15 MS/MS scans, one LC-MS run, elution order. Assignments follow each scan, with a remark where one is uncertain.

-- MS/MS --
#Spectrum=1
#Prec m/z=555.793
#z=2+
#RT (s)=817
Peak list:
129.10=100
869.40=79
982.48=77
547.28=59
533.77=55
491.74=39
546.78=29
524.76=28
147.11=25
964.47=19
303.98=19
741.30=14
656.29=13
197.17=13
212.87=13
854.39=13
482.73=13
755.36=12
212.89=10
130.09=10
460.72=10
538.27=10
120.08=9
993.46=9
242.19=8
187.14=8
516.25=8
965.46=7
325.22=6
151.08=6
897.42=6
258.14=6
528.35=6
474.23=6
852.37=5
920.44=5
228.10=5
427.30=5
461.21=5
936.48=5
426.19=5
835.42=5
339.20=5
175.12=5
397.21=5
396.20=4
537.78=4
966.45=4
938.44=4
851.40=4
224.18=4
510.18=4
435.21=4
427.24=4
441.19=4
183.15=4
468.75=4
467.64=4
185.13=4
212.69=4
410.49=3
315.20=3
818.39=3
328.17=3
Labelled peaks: 129.10 y1-H2O; 869.40 y7; 982.48 y8; 547.28 precursor-NH3^2; 491.74 y8^2; 546.78 precursor-H2O^2; 147.11 y1; 964.47 b8; 656.29 y5; 755.36 y6; 130.09 y1-NH3; 242.19 b2; 965.46 y8-NH3; 474.23 b8-NH3^2; 852.37 y7-NH3; 936.48 a8; 426.19 y3; 339.20 b3-NH3; 851.40 y7-H2O; 224.18 b2-H2O; 510.18 internal-TEQE(na); 435.21 y7^2
Candidates, best first:
- KLNVTEQEK, carrying a sodium ion in place of a proton (+21.982 Da) at an undetermined site - 90%

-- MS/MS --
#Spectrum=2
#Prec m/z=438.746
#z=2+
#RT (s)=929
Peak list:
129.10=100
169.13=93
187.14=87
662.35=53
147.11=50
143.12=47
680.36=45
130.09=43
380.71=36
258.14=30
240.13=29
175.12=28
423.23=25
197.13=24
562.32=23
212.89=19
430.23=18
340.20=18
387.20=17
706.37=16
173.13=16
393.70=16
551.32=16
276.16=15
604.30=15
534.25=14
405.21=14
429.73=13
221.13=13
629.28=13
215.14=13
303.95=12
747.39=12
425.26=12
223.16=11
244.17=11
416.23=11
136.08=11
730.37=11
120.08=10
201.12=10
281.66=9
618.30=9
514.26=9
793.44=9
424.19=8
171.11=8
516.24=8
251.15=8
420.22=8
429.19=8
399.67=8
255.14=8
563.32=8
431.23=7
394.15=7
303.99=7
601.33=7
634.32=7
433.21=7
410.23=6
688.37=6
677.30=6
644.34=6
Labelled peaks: 129.10 y1-H2O; 169.13 a2; 662.35 y5-H2O; 147.11 y1; 680.36 y5; 130.09 y1-NH3; 258.14 y2-H2O; 423.23 y3; 197.13 b2; 430.23 precursor-NH3^2; 551.32 y4; 276.16 y2; 534.25 internal-EKFE; 405.21 y3-H2O; 429.73 precursor-H2O^2; 730.37 b6; 120.08 immonium F; 793.44 y6; 601.33 b5
Candidates, best first:
- T(-h2o)IEKFEK - 45%
- TIE(-h2o)KFEK - 40%
- none of these - 15%

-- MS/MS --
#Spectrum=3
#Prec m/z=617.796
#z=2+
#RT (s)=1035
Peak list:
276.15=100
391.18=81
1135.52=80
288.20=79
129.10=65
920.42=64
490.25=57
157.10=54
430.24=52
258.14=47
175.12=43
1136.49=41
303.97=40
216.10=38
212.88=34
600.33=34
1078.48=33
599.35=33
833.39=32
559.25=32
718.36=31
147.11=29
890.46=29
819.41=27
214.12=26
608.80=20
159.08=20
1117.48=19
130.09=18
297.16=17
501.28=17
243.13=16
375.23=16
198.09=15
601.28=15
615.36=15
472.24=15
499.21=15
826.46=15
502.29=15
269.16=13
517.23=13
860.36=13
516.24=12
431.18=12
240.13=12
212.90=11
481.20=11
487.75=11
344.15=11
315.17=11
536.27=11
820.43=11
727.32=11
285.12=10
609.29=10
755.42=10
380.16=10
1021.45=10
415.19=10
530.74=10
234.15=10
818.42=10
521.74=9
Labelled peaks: 276.15 y2; 391.18 y3; 1135.52 y11; 129.10 a2; 920.42 y8; 490.25 y4; 157.10 b2; 258.14 y2-H2O; 216.10 internal-GGT; 1078.48 y10; 833.39 y7; 559.25 y11-H2O^2; 718.36 y6; 147.11 y1; 214.12 b3; 159.08 internal-GT; 1117.48 y11-H2O; 130.09 y1-NH3; 297.16 b4-H2O; 198.09 internal-GGT-H2O; 601.28 y5-H2O; 472.24 y4-H2O; 499.21 b6-H2O; 517.23 b6; 431.18 internal-SDVE; 344.15 internal-DVE; 315.17 b4; 727.32 b8-H2O; 1021.45 y9; 530.74 y10-H2O^2
Candidates, best first:
- VGGTSDVEVN(deam)EK - 99%
Molecular formula: C50H83N13O23 | Backbone bonds with an ion: 10 of 11 | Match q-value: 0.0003

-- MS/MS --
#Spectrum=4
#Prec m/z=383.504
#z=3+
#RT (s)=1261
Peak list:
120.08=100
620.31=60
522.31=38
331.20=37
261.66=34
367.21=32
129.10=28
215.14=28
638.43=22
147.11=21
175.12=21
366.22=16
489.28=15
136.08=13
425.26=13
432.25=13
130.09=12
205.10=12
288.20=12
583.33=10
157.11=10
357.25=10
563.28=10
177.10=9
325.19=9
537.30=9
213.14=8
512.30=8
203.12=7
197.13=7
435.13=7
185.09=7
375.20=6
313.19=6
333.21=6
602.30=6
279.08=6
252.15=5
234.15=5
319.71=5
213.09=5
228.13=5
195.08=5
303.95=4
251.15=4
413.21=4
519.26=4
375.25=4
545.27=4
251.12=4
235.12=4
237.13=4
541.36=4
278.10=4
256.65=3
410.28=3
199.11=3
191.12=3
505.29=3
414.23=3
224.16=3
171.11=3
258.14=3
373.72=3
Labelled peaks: 175.12 y1; 136.08 immonium Y; 425.26 y3; 288.20 y2; 583.33 y5; 157.11 y1-H2O; 213.14 y3^2; 512.30 y4; 435.13 b3; 413.21 y7^2; 256.65 y4^2
Candidates, best first:
- C(cam)YE(-h2o)MASHLR - 40%
- none of these - 60%

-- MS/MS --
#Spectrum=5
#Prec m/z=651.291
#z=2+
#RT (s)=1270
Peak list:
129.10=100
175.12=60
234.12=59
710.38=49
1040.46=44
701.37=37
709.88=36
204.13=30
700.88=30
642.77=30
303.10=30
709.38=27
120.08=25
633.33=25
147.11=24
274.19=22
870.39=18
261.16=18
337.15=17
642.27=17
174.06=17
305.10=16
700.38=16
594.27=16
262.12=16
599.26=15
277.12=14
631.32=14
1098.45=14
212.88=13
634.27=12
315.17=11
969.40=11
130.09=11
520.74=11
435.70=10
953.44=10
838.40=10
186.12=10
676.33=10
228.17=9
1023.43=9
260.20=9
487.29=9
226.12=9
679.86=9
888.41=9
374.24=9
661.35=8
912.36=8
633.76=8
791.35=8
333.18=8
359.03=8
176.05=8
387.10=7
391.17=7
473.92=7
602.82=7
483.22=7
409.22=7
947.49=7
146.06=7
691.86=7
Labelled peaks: none
Candidates, best first: no reliable match

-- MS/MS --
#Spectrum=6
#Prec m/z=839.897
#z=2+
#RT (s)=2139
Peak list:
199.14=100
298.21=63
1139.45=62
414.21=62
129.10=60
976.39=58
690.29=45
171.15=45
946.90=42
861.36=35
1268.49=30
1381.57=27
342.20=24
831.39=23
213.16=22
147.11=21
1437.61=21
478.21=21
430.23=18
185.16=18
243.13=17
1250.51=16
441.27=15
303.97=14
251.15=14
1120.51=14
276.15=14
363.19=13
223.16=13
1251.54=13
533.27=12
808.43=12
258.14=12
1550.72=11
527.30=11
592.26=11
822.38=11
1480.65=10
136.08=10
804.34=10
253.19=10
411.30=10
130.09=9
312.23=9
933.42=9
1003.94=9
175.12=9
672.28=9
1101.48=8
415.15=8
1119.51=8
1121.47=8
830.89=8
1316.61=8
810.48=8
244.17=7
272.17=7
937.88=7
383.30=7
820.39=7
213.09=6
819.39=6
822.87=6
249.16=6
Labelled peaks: 129.10 y1-H2O; 831.39 precursor-NH3^2; 147.11 y1; 1437.61 y12; 478.21 y4; 1120.51 y9; 276.15 y2; 363.19 y3; 1251.54 y10; 258.14 y2-H2O; 592.26 y5; 130.09 y1-NH3; 830.89 precursor-H2O^2; 1316.61 b11; 820.39 y7+i; 819.39 y7
Candidates, best first:
- KLGEMWN(deam)NLNDSEK - 65%
- none of these - 35%

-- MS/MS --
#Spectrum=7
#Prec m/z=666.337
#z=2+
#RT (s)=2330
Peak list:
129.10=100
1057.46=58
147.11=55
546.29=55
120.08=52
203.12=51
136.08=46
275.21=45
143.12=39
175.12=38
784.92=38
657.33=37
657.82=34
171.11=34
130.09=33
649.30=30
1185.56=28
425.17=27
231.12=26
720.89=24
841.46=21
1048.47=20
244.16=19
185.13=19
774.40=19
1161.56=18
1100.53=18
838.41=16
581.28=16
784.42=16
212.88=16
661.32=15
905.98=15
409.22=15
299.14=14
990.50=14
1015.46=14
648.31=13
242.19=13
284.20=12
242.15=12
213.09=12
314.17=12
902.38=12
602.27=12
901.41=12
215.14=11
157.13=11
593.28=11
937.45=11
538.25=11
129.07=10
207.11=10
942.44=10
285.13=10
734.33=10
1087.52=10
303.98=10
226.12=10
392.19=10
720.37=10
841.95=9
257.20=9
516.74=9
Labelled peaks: 129.10 y1-H2O; 1057.46 b9; 147.11 y1; 120.08 immonium F; 275.21 y2; 143.12 a2; 657.33 precursor-H2O^2; 657.82 precursor-NH3^2; 171.11 b2; 130.09 y1-NH3; 1185.56 b10; 1048.47 y8; 1161.56 y9; 581.28 y9^2; 284.20 b3; 901.41 y7; 593.28 b10^2; 942.44 b8; 257.20 y2-H2O
Candidates, best first:
- AVLFC(cam)LSEDKK with a sodium ion in place of a proton (+21.982 Da); the site is not settled - 90%

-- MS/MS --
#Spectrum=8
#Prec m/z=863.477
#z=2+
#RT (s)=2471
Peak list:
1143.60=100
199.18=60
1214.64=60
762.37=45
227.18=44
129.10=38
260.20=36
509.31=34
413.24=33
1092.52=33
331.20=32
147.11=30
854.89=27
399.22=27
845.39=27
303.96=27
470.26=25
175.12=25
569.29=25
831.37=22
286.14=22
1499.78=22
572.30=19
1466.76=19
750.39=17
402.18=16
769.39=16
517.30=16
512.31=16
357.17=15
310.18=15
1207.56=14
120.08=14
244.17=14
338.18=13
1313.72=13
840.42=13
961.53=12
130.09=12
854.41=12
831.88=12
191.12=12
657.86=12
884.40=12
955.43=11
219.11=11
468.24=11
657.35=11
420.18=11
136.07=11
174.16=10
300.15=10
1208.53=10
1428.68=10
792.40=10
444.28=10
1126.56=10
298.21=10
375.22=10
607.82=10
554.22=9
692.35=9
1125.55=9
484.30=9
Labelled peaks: 1143.60 y10; 199.18 a2; 1214.64 y11; 227.18 b2; 129.10 y1-H2O; 260.20 y2; 413.24 b4; 147.11 y1; 399.22 internal-IADV; 286.14 internal-ADV; 1499.78 y14; 572.30 y10^2; 1466.76 b14; 750.39 y14^2; 512.31 b5; 357.17 internal-ADVA; 1313.72 y12; 130.09 y1-NH3; 657.35 y12^2; 300.15 internal-IAD; 1126.56 y10-NH3; 298.21 b3; 375.22 y3; 607.82 y11^2
Candidates, best first:
- LIADVAPSAIREN(deam)DIK - 80%
- none of these - 20%

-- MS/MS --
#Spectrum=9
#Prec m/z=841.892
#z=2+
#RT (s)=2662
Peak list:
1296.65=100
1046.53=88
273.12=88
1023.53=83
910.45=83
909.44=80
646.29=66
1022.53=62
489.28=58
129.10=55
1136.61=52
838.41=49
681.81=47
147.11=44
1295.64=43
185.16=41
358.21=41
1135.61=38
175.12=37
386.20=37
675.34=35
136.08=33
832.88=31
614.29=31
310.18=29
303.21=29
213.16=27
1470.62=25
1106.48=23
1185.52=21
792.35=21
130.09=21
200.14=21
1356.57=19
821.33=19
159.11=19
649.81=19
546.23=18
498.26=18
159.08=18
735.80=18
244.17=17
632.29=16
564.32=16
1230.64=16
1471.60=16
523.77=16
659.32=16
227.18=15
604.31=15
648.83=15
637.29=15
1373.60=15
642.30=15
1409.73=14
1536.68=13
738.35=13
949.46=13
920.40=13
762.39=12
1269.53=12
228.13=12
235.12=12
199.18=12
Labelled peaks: 129.10 y1-H2O; 147.11 y1; 185.16 a2; 136.08 immonium Y; 832.88 precursor-H2O^2; 310.18 y2; 213.16 b2; 1470.62 y12; 1106.48 y9; 1185.52 b10; 792.35 y13^2; 130.09 y1-NH3; 1356.57 y11; 821.33 y7; 498.26 y4; 735.80 y12^2; 1373.60 b12; 1536.68 b13; 920.40 y8; 1269.53 y10
Candidates, best first:
- VLNSYWVGEDSTYK, carrying a sodium ion in place of a proton (+21.982 Da) at an undetermined site - 90%

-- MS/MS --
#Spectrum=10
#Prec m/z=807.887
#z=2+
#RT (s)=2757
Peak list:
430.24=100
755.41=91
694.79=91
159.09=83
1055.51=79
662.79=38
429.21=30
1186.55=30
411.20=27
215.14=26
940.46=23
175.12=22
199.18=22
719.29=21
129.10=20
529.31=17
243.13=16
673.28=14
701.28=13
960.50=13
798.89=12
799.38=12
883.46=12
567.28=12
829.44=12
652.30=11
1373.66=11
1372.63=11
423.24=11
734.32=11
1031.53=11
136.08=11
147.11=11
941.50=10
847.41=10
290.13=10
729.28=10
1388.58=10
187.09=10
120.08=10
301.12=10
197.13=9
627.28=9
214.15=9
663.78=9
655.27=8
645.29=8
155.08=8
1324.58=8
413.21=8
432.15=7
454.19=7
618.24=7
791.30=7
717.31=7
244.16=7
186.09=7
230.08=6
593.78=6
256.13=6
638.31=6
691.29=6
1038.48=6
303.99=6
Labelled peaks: 430.24 y4; 755.41 y7; 159.09 immonium W; 1055.51 y10; 429.21 b3; 1186.55 y11; 411.20 b3-H2O; 215.14 a2; 175.12 y1; 529.31 y5; 243.13 b2; 883.46 y8; 1372.63 y12; 301.12 internal-N(deam)GQ; 197.13 internal-VP; 155.08 internal-PG; 413.21 y4-NH3; 432.15 internal-MN(deam)GQ; 186.09 internal-GQ; 593.78 y11^2; 256.13 internal-PGT; 1038.48 y10-NH3
Candidates, best first:
- EIWMN(deam)GQPEVPGTR - 95%
Molecular formula: C70H107N19O23S | Backbone bonds with an ion: 8 of 13 | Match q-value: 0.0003

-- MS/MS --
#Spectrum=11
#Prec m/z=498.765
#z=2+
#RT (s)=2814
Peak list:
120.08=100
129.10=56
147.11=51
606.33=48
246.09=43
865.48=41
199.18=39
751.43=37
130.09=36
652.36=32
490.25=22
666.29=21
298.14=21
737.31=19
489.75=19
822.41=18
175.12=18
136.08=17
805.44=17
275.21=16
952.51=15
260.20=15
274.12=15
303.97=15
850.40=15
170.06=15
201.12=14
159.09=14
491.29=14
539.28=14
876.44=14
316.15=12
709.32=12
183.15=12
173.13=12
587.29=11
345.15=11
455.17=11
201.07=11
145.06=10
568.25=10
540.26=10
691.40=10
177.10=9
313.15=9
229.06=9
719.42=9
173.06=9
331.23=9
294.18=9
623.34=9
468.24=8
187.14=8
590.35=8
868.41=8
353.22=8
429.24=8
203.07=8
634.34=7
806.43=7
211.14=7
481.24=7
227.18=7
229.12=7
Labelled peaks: 129.10 y1-H2O; 147.11 y1; 246.09 b2; 865.48 y8; 751.43 y7; 130.09 y1-NH3; 652.36 y6; 490.25 precursor-NH3^2; 666.29 b6; 489.75 precursor-H2O^2; 822.41 a8; 260.20 y2; 850.40 b8; 539.28 y5; 345.15 b3; 229.06 b2-NH3; 331.23 y3; 468.24 y4
Candidates, best first:
- MNVLADALK with a sodium ion in place of a proton (+21.982 Da) (unlocalised) - 90%

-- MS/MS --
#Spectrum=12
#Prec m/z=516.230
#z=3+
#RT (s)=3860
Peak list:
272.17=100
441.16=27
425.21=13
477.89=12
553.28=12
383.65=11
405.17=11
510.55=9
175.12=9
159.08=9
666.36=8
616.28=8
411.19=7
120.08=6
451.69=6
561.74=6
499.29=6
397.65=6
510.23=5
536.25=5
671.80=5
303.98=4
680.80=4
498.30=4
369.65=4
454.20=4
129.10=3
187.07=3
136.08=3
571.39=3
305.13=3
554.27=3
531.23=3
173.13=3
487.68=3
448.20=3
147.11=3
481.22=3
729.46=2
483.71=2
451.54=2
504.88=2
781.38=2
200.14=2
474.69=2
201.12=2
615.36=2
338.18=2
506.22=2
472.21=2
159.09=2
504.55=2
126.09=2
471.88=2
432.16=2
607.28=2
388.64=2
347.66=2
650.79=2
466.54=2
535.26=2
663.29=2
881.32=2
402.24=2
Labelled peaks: 425.21 y3; 477.89 y12^3; 553.28 y4; 510.55 precursor-NH3^3; 175.12 y1; 159.08 a2; 666.36 y5; 616.28 y10^2; 411.19 y10^3; 510.23 precursor-H2O^3; 536.25 y4-NH3; 671.80 y11-H2O^2; 680.80 y11^2; 454.20 y11^3; 187.07 b2; 136.08 immonium Y; 531.23 y8^2; 781.38 y6; 474.69 y7^2; 338.18 y2; 607.28 y10-H2O^2; 535.26 y4-H2O; 881.32 b8
Candidates, best first:
- DAEGILEDLQSYR with a calcium ion in place of two protons (+37.947 Da); the site is not settled - 90%

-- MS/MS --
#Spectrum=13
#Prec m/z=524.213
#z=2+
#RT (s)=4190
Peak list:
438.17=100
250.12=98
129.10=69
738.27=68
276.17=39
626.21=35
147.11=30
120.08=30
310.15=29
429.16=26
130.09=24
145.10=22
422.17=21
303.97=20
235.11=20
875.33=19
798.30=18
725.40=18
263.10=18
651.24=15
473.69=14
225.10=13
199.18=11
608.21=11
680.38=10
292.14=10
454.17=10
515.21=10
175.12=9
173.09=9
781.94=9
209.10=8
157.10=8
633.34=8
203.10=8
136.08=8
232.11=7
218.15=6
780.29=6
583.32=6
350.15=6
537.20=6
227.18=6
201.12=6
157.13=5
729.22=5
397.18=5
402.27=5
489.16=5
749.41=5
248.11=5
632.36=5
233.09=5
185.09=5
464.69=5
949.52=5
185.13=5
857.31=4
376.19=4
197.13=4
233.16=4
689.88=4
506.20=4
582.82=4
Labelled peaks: 438.17 y8^2; 250.12 y2; 129.10 y1-H2O; 738.27 y7; 147.11 y1; 310.15 b3; 429.16 y8-H2O^2; 130.09 y1-NH3; 145.10 a2; 422.17 y4; 875.33 y8; 798.30 b8; 651.24 y6; 473.69 y9^2; 225.10 internal-HS; 292.14 b3-H2O; 454.17 internal-HSND; 515.21 precursor-H2O^2; 173.09 b2; 209.10 internal-AH; 232.11 y2-H2O; 780.29 b8-H2O; 537.20 y5; 397.18 b4; 233.09 y2-NH3; 464.69 y9-H2O^2
Candidates, best first:
- TAHSNDGDCK - 99%
Molecular formula: C39H62N14O18S | Backbone bonds with an ion: 8 of 9 | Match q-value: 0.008

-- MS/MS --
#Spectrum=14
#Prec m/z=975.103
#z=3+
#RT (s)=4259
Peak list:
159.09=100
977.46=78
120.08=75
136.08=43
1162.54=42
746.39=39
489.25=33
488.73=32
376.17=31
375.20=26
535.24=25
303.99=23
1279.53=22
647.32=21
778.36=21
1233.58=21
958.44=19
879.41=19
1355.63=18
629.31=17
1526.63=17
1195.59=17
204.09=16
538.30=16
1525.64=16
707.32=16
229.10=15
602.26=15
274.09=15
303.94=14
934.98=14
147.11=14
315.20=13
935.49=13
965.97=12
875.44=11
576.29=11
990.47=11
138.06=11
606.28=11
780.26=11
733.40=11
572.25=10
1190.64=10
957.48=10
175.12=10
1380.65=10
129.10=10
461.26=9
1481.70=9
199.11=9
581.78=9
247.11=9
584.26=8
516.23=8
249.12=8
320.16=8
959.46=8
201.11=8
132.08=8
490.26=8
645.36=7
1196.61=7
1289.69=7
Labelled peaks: 159.09 immonium W; 120.08 immonium F; 136.08 immonium Y; 1162.54 y10; 746.39 b7; 489.25 b4; 488.73 y9^2; 376.17 b3; 375.20 y3; 535.24 y4; 1279.53 b11; 647.32 b6; 778.36 y7; 1233.58 y11; 958.44 y9-H2O; 879.41 y8; 629.31 b6-H2O; 1526.63 b13-H2O+i; 1525.64 b13-H2O; 707.32 y6; 229.10 b2; 147.11 y1; 875.44 b8; 576.29 b5; 990.47 b9; 606.28 y5; 1380.65 y12; 129.10 y1-H2O; 461.26 a4; 1481.70 y13; 199.11 internal-PT; 581.78 y10^2; 249.12 internal-TF; 320.16 internal-TFA; 201.11 a2
Candidates, best first:
- PMFISAVEDC(cam)EYTFAWPTATAC(cam)PMK - 99%
Molecular formula: C131H191N29O39S4 | Backbone bonds with an ion: 21 of 24 | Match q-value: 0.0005

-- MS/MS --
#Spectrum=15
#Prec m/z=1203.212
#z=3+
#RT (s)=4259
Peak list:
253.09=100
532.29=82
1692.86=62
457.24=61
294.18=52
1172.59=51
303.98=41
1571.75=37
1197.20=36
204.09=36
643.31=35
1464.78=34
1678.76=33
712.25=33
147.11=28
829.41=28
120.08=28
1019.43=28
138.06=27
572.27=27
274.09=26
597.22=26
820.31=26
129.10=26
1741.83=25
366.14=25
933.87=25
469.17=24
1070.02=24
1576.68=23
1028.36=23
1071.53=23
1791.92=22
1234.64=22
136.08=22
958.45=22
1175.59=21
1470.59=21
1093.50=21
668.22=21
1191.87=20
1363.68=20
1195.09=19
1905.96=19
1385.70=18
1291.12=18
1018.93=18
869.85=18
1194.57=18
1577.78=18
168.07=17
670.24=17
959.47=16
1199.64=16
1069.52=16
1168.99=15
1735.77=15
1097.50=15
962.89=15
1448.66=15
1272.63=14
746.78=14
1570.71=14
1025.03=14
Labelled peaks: none
Candidates, best first: no peptide assigned

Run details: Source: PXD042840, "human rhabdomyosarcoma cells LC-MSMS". The sample was taken from Homo sapiens. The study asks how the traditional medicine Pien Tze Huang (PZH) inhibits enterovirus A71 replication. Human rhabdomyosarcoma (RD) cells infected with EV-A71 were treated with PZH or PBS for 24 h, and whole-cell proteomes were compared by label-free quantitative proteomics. Proteolysis was carried out with trypsin. Note that the data were acquired on Q Exactive HF with HCD fragmentation.